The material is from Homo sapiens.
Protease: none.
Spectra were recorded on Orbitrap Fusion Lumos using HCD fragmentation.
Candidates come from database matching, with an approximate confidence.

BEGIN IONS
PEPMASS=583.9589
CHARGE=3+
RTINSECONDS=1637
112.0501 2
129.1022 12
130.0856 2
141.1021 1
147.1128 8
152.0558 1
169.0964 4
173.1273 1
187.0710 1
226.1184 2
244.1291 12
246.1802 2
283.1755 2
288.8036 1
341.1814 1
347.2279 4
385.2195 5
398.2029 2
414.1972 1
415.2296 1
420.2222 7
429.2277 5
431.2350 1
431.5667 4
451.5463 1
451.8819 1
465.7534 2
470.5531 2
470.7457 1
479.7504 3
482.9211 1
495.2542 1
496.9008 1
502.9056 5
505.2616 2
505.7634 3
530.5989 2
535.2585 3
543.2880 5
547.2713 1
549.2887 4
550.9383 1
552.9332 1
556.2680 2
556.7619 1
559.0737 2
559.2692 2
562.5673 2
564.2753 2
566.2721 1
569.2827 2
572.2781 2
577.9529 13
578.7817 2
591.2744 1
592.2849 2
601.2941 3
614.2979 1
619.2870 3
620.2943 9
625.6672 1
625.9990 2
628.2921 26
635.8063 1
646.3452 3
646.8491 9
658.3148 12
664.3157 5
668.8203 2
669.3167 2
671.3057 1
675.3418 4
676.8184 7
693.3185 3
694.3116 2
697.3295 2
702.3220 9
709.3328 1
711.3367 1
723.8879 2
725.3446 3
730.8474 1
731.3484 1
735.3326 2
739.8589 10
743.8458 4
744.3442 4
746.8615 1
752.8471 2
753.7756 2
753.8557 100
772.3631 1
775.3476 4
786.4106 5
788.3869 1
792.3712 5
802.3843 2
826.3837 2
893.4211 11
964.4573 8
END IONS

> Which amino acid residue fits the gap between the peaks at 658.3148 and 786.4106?
A gap of 128.0958 fits lysine (K), residue mass 128.0950.

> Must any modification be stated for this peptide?
The answer is no.

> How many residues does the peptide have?
16 residues long.

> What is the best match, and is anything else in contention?
RIDGTDKATQDSDTVK (confidence 99%)

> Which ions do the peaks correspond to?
{"147.1128": "y1", "246.1802": "y2", "347.2279": "y3", "549.2887": "y5", "664.3157": "y6", "792.3712": "y7", "893.4211": "y8", "964.4573": "y9", "385.2195": "b3", "543.2880": "b5", "658.3148": "b6", "786.4106": "b7", "429.2277": "b8^2", "479.7504": "b9^2", "601.2941": "b11^2", "702.3220": "b13^2", "752.8471": "b14^2", "802.3843": "b15^2", "129.1022": "y1-H2O", "130.0856": "y1-NH3", "775.3476": "y7-NH3", "420.2222": "b8-H2O^2", "470.7457": "b9-H2O^2", "592.2849": "b11-H2O^2", "635.8063": "b12-H2O^2", "693.3185": "b13-H2O^2", "743.8458": "b14-H2O^2", "577.9529": "prec-H2O^3", "744.3442": "b14-H2O^2+i"}

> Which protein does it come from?
Torsin-1A-interacting protein 1 (TOR1AIP1, Q5JTV8), residues 443 to 458.

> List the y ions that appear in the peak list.
y1, y2, y3, y5, y6, y7, y8 and y9.

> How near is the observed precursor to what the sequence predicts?
+0.5 ppm, based on a calculated m/z of 583.9586.

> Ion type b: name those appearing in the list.
b3, b5, b6, b7, b8, b9, b11, b13, b14 and b15.